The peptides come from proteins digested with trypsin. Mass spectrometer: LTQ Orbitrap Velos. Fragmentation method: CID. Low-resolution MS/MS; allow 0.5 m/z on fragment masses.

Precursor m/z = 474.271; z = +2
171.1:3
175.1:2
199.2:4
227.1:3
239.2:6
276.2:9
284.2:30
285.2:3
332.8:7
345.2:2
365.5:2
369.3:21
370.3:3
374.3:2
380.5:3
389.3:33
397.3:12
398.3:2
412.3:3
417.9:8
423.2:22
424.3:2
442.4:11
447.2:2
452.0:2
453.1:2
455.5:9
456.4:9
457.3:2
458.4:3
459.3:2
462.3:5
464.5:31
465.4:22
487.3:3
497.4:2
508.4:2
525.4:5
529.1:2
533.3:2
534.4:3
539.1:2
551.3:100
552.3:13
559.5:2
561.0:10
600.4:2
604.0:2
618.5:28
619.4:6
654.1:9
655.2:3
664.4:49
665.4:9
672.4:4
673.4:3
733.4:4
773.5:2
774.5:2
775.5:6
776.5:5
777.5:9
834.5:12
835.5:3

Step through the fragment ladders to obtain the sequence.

The precursor ion (m/z 474.271, charge 2+) has a neutral mass of 946.527 Da.

y ions read from the C-terminal end; the starting point is water plus a proton (19.018):
y1 175.1: +156.1 = R
y2 276.2: +101.1 = T
y3 423.2: +147.0 = possibly F, or M(+15.99)
y4 551.3: +128.1 = K/Q
y5 664.4: +113.1 = L/I
y6 777.5: +113.1 = L/I
y7 834.5: +57.0 = G
Subtract the last y ion from the whole peptide (MH+): 113.0 = L/I

b series (read from the N-terminus; start 1.007, a proton):
b2 171.1: +170.1 = a gap that could be A + V, or G + L/I
b3 284.2: +113.1 = L/I
b4 397.3: +113.1 = L/I
b5 525.4: +128.1 = K/Q
b6 672.4: +147.0 = possibly F, or M(+15.99)
b7 773.5: +101.1 = T
The whole peptide (MH+ - H2O) lies 156.0 above the last b ion, matching R

Reading, N- to C-terminus: LGLL(K/Q)<147.0>TR (unresolved stretches are given as masses). Each L may be isoleucine.

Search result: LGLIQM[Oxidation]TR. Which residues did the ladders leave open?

M[Oxidation] accounts for the 147.0 gap (calc. 147.035).
Calculated mass 946.527 Da; observed 946.527 Da.

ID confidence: very strong
Fragment ions: 175.1 is y1, 276.2 is y2, 423.2 is y3, 551.3 is y4, 664.4 is y5, 332.8 is y5++, 777.5 is y6, 389.3 is y6++, 834.5 is y7, 417.9 is y7++, 171.1 is b2, 284.2 is b3, 397.3 is b4, 525.4 is b5, 672.4 is b6, 773.5 is b7, 533.3 is y4-H2O, 369.3 is a4, 398.3 is b4 isotope, 424.3 is y3 isotope, 552.3 is y4 isotope, 665.4 is y5 isotope, 673.4 is b6 isotope, 835.5 is y7 isotope